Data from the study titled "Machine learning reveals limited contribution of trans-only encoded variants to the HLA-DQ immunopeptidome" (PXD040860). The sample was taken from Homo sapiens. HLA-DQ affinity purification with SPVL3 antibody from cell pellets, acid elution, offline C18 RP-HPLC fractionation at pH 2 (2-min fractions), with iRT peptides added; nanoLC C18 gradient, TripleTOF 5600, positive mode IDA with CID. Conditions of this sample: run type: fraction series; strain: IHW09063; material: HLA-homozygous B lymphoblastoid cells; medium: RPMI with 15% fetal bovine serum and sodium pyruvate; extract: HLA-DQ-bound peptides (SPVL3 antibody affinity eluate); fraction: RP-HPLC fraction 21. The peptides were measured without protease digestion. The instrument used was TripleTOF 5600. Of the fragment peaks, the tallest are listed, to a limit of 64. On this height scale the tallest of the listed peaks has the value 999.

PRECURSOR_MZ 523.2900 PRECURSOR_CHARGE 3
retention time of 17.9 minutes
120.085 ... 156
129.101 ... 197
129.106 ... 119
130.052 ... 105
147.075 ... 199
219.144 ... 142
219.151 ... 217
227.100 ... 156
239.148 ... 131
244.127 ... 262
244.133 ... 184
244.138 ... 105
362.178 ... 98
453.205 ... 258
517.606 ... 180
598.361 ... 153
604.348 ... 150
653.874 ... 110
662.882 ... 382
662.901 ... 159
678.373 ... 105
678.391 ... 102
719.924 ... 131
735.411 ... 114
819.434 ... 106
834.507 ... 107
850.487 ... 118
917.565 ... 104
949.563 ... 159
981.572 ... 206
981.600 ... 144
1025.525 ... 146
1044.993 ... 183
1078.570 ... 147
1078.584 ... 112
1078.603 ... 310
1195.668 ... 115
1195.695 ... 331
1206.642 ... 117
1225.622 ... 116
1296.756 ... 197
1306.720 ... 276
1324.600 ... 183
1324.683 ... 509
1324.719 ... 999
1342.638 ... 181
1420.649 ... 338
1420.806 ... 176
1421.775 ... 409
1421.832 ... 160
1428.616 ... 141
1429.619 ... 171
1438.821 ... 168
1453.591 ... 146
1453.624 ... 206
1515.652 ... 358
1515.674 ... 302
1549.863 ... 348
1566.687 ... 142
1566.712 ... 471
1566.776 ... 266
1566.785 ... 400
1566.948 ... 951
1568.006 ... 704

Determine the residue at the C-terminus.
Q, glutamine.

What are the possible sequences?
VFDKLKHLVDEPQ
Estimated confidence: 0.99

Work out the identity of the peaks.
| m/z | ion |
|---|---|
| 130.05 | y(1)-NH3 |
| 147.08 | y(1) |
| 219.15 | a(2) |
| 227.10 | y(2)-NH3 |
| 244.13 | y(2) |
| 362.18 | b(3) |
| 517.61 | parent-NH3 3+ |
| 598.36 | b(10) 2+ |
| 653.87 | b(11)-H2O 2+ |
| 662.88 | b(11) 2+ |
| 850.49 | b(7)-H2O |
| 981.60 | b(8) |
| 1078.58 | y(9) |
| 1195.70 | b(10) |
| 1206.64 | y(10) |
| 1306.72 | b(11)-H2O |
| 1324.72 | b(11) |
| 1421.78 | b(12) |

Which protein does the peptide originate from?
Albumin (ALB, P02769, Bos taurus), residues 396 to 408.